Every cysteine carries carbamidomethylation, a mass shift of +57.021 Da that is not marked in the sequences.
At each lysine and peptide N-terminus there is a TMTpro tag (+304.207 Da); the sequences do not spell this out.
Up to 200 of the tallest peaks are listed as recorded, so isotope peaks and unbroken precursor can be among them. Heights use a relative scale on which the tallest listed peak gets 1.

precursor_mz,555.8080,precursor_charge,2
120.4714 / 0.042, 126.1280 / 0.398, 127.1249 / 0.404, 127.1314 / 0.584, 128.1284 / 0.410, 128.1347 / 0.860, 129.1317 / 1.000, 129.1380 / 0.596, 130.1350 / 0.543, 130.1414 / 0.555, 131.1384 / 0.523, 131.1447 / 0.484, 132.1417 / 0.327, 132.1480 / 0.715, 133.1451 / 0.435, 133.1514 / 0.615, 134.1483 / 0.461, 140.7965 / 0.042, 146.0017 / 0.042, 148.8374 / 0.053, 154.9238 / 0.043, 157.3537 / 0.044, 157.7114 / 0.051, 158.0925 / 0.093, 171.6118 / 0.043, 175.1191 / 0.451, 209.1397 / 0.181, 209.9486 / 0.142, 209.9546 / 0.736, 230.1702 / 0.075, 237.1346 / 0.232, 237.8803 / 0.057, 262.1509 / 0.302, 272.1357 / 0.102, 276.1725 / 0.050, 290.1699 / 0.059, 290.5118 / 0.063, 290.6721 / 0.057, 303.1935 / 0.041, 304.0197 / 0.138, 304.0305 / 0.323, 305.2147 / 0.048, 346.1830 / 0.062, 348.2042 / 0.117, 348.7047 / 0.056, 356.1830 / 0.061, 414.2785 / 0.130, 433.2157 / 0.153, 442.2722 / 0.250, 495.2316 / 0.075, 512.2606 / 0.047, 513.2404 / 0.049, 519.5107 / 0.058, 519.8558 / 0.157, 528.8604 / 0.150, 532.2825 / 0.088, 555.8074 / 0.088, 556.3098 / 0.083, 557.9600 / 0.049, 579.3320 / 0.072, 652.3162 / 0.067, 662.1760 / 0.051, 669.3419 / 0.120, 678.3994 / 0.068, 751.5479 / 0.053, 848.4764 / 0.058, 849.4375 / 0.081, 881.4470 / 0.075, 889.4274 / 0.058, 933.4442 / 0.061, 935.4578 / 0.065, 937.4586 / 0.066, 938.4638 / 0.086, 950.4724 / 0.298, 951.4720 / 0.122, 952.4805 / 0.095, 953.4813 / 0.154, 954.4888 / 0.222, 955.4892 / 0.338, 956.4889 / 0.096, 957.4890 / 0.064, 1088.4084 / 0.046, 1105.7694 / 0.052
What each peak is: y1 (175.1191); y3 (346.1830); y4 (433.2157); y5 (532.2825); y6 (669.3419); b1 (442.2722); b2 (579.3320); b3 (678.3994); y1-NH3 (158.0925); y2-NH3 (272.1357); y6-NH3 (652.3162); a1 (414.2785); parent^2+ (555.8074); cleaved tag (305.2147); reporter (126.1280); reporter (127.1249); reporter (127.1314); reporter (128.1284); reporter (128.1347); reporter (129.1317); reporter (129.1380); reporter (130.1350); reporter (130.1414); reporter (131.1384); reporter (131.1447); reporter (132.1417); reporter (132.1480); reporter (133.1451); reporter (133.1514); reporter (134.1483); parent^2+ isotope (556.3098)
Best match: HHVSGNR (prob. 0.99)
Explained intensity: 65%
Protein match: Mitochondrial peptide methionine sulfoxide reductase (Msra, Q923M1)
Residues: 48-54
Order not shown by the fragments: G5-N6

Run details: The biological source of the sample is Rattus norvegicus. Recorded for this sample: strain: Wistar (RjHan:WI), male; material: liver; fraction: 2. Proteins were proteolysed with trypsin. How were the spectra acquired? On Q Exactive HF, using HCD.